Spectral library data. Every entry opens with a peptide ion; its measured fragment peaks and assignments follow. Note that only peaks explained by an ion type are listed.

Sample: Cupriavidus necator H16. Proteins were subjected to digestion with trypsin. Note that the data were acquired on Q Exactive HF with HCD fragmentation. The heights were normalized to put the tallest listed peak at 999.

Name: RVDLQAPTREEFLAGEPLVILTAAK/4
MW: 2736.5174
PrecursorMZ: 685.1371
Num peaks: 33
211.144 183 internal-PL
213.160 26 internal-LV
218.150 33 y2
242.150 42 internal-LQ
289.187 51 y3
310.212 100 internal-PLV
313.187 24 internal-LQA
371.204 102 b3
382.208 23 b7-NH3²⁺
390.235 111 y4
423.296 42 internal-PLVI
463.308 405 y9²⁺
503.319 137 y5
536.380 24 internal-PLVIL
612.346 30 b5
616.403 264 y6
648.339 175 b11²⁺
683.387 30 b6
713.364 21 b12-NH3²⁺
715.471 379 y7
721.873 426 b12²⁺
769.909 31 b13-NH3²⁺
778.415 464 b13²⁺
813.934 290 b14²⁺
828.556 146 y8
842.444 464 b15²⁺
898.459 32 b16-NH3²⁺
906.966 999 b16²⁺
925.608 519 y9
1012.034 100 b18²⁺
1061.571 38 b19²⁺
1111.675 52 y11
1182.714 27 y12
Estimated confidence: 99%

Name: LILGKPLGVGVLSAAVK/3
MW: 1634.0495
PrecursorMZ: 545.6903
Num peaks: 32
129.102 829 y1-H2O
130.086 92 y1-NH3
143.118 50 internal-LG-CO
147.113 194 y1
171.113 61 internal-LG
173.129 119 internal-LS-CO
183.113 86 internal-LS-H2O
183.149 109 internal-PL-CO
186.124 329 internal-GK
199.181 999 a2
201.123 66 internal-LS
211.144 100 internal-PL
227.175 354 b2
246.181 65 y2
299.208 107 y3-H2O
317.218 193 y3
367.234 52 internal-PLGV
371.229 75 y4-NH3
396.261 45 internal-LGKP
475.287 124 y5
555.848 161 y12²⁺
572.377 51 b12-NH3²⁺
588.371 189 y6
619.895 87 y13²⁺
648.404 75 y14²⁺
704.948 347 y15²⁺
744.462 258 y8
761.489 45 y16²⁺
792.535 46 b8
900.552 161 y10
1013.636 44 y11
1110.688 539 y12
Estimated confidence: 99%

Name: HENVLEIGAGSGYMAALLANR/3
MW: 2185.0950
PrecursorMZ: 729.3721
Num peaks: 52
157.134 63 internal-AL-CO
175.119 191 y1
185.129 62 internal-AL
186.087 65 internal-AN
203.085 52 internal-MA
267.109 79 b2
272.136 77 y2-NH3
273.119 50 internal-GAGS
274.122 71 internal-MAA
289.162 225 y2
297.156 49 b5²⁺
343.174 51 y3-NH3
360.199 627 y3
361.677 99 b6²⁺
381.152 72 b3
418.219 126 b7²⁺
446.730 375 b8²⁺
452.225 54 a4
473.283 678 y4
480.220 294 b4
482.249 152 b9²⁺
510.759 115 b10²⁺
545.266 55 b11-H2O²⁺
573.781 184 b12-H2O²⁺
586.367 607 y5
593.304 340 b5
655.310 50 b13-H2O²⁺
655.814 55 b13-H2O²⁺ iso1
657.404 916 y6
664.317 120 b13²⁺
722.347 999 b6
723.704 45 precursor-NH3³⁺
765.355 48 b15²⁺
807.434 63 a7
817.421 65 b7-H2O
835.432 541 b7
859.482 946 y8
874.444 77 b8-H2O
892.452 371 b8
963.490 276 b9
1020.511 175 b10
1022.545 352 y9
1079.567 470 y10
1107.545 81 b11
1146.555 164 b12-H2O
1164.565 478 b12
1166.594 229 y11
1223.621 336 y12
1294.659 52 y13
1299.632 46 a13
1327.630 275 b13
1351.679 142 y14
Estimated confidence: 99%